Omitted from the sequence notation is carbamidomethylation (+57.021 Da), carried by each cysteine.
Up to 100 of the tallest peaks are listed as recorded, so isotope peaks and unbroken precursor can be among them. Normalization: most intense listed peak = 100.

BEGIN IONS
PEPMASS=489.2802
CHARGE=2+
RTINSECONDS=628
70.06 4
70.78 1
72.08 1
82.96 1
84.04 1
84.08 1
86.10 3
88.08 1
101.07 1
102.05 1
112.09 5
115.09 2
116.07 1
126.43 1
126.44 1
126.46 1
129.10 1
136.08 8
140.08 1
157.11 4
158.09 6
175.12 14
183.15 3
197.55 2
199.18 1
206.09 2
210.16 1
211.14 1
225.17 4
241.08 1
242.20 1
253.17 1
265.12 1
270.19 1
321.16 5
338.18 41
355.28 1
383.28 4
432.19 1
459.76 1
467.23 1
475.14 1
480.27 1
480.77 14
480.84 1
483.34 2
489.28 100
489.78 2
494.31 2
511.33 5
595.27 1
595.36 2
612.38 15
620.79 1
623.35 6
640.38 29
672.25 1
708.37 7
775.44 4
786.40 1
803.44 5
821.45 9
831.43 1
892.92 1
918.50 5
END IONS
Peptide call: RLLQEYR, almost certain
Modifications: none; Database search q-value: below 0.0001; Protein match: Ubiquitin-conjugating enzyme E2 2 (SMACR_03099, A0A8S8ZGY9); Residues: 9-15; Organism: Sordaria macrospora
Ions assigned:
| m/z | ion |
|---|---|
| 84.04 | E-H2O immonium |
| 86.10 | L/I immonium |
| 101.07 | Q immonium |
| 102.05 | E immonium |
| 112.09 | R-NH3 immonium |
| 136.08 | Y immonium |
| 157.11 | y1-H2O |
| 158.09 | y1-NH3 |
| 175.12 | y1 |
| 242.20 | a2 |
| 253.17 | b2-NH3 |
| 270.19 | b2 |
| 321.16 | y2-NH3 |
| 338.18 | y2 |
| 355.28 | a3 |
| 383.28 | b3 |
| 467.23 | y3 |
| 480.27 | prec-H2O^2 |
| 480.77 | prec-NH3^2 |
| 483.34 | a4 |
| 489.28 | prec^2 |
| 489.78 | prec^2 M+1 |
| 494.31 | b4-NH3 |
| 511.33 | b4 |
| 612.38 | a5 |
| 623.35 | b5-NH3 |
| 640.38 | b5 |
| 708.37 | y5 |
| 775.44 | a6 |
| 803.44 | b6 |
| 821.45 | y6 |

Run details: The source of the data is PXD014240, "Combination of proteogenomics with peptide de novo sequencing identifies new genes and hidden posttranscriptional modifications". The biological material was derived from Sordaria macrospora. Proteogenomics study refining the genome annotation of the model fungus Sordaria macrospora by combining database searches, six-frame translation and de novo peptide sequencing. Wild-type mycelium was grown in different media (BMM, CM, SWG) and for different times (2 to 7 days) to cover developmental and physiological states, including detection of A-to-I RNA editing events. The sample was digested using trypsin.